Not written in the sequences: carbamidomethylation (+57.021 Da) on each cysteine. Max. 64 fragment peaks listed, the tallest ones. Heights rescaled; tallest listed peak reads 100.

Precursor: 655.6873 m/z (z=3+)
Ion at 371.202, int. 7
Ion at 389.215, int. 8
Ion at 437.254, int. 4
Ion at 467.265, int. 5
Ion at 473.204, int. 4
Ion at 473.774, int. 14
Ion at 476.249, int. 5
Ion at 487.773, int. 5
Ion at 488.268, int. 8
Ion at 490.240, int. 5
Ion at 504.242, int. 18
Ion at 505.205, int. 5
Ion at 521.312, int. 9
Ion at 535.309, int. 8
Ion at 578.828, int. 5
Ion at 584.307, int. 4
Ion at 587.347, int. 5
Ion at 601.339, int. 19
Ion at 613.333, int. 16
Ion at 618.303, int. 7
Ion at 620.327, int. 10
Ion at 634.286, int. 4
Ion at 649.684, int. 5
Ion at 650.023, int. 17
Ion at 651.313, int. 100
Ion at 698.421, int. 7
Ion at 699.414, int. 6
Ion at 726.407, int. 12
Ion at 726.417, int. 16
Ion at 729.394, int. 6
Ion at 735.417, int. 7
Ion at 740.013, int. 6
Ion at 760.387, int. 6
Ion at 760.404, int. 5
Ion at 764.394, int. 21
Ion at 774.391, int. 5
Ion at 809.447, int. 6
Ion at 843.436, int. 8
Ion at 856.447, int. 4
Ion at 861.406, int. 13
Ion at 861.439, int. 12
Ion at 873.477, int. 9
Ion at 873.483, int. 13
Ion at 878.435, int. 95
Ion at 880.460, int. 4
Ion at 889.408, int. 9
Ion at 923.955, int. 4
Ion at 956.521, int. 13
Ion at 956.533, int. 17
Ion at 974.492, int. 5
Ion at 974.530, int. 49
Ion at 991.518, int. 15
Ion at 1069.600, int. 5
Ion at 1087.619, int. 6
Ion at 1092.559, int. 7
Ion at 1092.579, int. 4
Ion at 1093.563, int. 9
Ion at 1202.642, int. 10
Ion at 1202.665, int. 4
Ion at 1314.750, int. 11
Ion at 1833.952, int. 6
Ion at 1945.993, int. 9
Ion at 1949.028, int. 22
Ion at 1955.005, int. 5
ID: INKQELFTINIFDQNK
Chance of being right: 0.99
Elemental formula: C89H141N23O27
Mass error: +1.7 ppm
Matched intensity: 68%
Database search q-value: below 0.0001
Source protein: T9SS C-terminal target domain-containing protein (D1632_09960, A0A3M7LEH2)
Organism: Chryseobacterium nematophagum
Neutral mass: 1964.040 Da
Peaks accounted for: y(3) (389.22); b(4)-NH3 (467.27); internal FTIN (476.25); b(8)^2 (487.77); y(4) (504.24); internal FDQN (505.21); b(9)-H2O^2 (535.31); b(10)^2 (601.34); b(5) (613.33); y(10)^2 (620.33); y(5)-NH3 (634.29); prec-H2O^3 (649.68); prec-NH3^3 (650.02); y(5) (651.31); a(6) (698.42); b(6) (726.42); y(6) (764.39); b(7)-NH3 (856.45); y(7)-NH3 (861.41); b(7) (873.48); y(7) (878.44); b(8)-H2O (956.52); y(8)-NH3 (974.49); b(8) (974.53); y(8) (991.52); b(9)-H2O (1069.60); b(9) (1087.62); y(9) (1092.56); y(9) iso1 (1093.56); b(11) (1314.75); y(15)-H2O (1833.95)

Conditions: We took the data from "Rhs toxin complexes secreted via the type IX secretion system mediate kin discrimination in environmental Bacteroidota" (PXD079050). Sample organism: Chryseobacterium nematophagum. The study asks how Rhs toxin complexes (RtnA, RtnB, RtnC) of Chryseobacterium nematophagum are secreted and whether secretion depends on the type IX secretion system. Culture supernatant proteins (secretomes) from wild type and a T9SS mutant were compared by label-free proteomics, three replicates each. Sample details: material: culture supernatant (secreted proteins); genotype: wild type; time: overnight culture; extract: TCA precipitation. enzyme=trypsin. For these measurements the instrument was timsTOF HT.